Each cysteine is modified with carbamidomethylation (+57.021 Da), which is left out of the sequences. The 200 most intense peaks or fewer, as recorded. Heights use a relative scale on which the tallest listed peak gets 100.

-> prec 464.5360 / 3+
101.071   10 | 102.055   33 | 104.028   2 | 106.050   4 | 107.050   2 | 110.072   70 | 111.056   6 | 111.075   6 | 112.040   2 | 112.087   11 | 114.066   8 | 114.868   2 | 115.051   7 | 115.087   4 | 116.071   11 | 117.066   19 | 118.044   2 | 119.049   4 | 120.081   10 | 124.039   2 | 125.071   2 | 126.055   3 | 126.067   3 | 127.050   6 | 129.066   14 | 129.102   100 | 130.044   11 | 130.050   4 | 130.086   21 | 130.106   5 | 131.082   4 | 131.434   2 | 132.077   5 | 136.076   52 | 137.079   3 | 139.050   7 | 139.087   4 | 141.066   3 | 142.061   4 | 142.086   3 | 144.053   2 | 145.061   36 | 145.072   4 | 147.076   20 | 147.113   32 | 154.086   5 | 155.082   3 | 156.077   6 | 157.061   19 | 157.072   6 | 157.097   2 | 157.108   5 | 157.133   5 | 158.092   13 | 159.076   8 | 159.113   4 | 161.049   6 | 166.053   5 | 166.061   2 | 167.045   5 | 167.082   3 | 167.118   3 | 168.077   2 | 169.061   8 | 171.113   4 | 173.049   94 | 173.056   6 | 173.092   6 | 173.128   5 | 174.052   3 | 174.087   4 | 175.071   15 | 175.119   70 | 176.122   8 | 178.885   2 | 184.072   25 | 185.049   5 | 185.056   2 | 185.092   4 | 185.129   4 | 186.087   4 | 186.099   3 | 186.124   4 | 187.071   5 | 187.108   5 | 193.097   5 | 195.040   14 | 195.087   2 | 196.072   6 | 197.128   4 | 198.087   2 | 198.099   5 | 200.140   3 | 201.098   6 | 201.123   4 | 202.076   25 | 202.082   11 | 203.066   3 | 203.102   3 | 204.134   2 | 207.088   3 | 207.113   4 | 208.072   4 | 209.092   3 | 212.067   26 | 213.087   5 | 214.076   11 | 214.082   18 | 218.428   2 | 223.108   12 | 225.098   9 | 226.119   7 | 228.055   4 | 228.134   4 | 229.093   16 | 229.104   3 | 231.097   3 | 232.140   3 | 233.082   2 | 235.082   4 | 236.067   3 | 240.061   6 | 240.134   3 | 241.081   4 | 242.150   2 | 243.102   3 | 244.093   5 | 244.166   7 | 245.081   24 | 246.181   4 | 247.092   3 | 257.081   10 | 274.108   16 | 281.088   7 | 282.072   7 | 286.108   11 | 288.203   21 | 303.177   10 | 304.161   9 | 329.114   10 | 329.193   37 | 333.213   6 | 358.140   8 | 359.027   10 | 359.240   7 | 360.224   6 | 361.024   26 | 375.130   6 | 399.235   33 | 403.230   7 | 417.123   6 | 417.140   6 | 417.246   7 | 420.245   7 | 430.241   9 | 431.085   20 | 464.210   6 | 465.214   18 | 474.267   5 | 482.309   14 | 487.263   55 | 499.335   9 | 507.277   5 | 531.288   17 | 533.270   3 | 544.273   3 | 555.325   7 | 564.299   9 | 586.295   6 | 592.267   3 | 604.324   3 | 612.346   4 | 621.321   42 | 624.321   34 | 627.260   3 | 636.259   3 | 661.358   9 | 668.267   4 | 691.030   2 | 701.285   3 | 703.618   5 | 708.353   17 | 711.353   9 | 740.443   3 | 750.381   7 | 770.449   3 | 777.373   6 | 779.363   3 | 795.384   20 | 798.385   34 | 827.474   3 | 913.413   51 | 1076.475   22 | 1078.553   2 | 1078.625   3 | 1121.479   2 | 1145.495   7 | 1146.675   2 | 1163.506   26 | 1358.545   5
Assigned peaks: 175.119 y1 +R, 232.140 y2 +G, 329.193 y3 +P, 430.241 y4 +T, 487.263 y5 +G, 624.321 y6 +H, 711.353 y7 +S, 798.385 y8 +S, 913.413 y9 +D, 1076.475 y10 +Y, 1163.506 y11 +S, 229.093 b2 +NN, 157.108 y1-H2O, 158.092 y1-NH3, 207.113 y4-NH3++, 1145.495 y11-H2O, 212.067 b2-NH3, 201.098 a2, 110.072 Imm-H, 112.087 Imm-R-NH3, 136.076 Imm-Y, 111.075 Imm-H isotope, 137.079 Imm-Y isotope, 176.122 y1 isotope
Leading candidate: NNSYDSSHGTPGR
P(correct): 99%
Modifications: none | Molecular formula: C55H82N20O23 | Monoisotopic mass: 1390.5862 Da | Explained intensity: 28% | Observed mass: 1390.586 Da

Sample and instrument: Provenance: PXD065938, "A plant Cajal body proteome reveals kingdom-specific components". The sample is from Nicotiana benthamiana. Sample details: material: leaf; extract: streptavidin-enriched biotinylated proteins; treatment: biotin labelling; method: Q Exactive HF, top7; pooled peak list. Enzyme used for proteolysis: trypsin. Peaks come from MaxQuant's processed lists, in which most multiply charged fragments are given as 1+.